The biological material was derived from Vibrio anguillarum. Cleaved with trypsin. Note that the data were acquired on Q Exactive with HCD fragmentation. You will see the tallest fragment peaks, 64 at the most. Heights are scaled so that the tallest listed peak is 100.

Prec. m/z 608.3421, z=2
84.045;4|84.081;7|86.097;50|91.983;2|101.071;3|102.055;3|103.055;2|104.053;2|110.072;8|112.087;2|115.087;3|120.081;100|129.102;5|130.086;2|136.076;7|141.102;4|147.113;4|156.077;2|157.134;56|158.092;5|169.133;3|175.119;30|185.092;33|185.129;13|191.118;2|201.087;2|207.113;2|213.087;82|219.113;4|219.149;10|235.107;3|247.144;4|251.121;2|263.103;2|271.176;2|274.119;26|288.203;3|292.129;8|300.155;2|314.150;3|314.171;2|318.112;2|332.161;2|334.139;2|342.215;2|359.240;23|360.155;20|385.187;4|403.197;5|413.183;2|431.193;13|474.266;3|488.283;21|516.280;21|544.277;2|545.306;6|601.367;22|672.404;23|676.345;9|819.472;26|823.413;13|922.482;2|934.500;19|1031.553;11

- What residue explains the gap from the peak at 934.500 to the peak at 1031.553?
  Peak-to-peak difference 97.053; matches proline (P), residue mass 97.053.

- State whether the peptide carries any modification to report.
  No modification to report.

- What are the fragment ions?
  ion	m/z
y1	175.119
y2	288.203
y3	359.240
y4	488.283
y5	601.367
y6	672.404
y7	819.472
y8	934.500
y9	1031.553
y9++	516.280
b2	185.129
b5	544.277
y1-NH3	158.092
y2-NH3	271.176
y3-NH3	342.215
a2	157.134
int(PD-CO)	185.092
int(FA-CO)	191.118
int(EA)	201.087
int(PD)	213.087
int(FA)	219.113
int(DF-CO)	235.107
int(DF)	263.103
int(AIE)	314.171
int(DFA)	334.139
int(PDF)	360.155
int(PDFA)	431.193
immonium E-H2O	84.045
immonium L/I	86.097
immonium E	102.055
immonium R-NH3	112.087
immonium F	120.081

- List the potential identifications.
  ALPDFAIEAIR
Estimated confidence: 99%
Other possibilities: nothing close

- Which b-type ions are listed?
  b2 and b5.

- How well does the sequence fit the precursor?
  We calculate m/z 608.3402, so the error is +3.1 ppm.

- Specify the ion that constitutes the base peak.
  The peak at m/z 120.081 comes from immonium F, that is, the immonium ion of phenylalanine.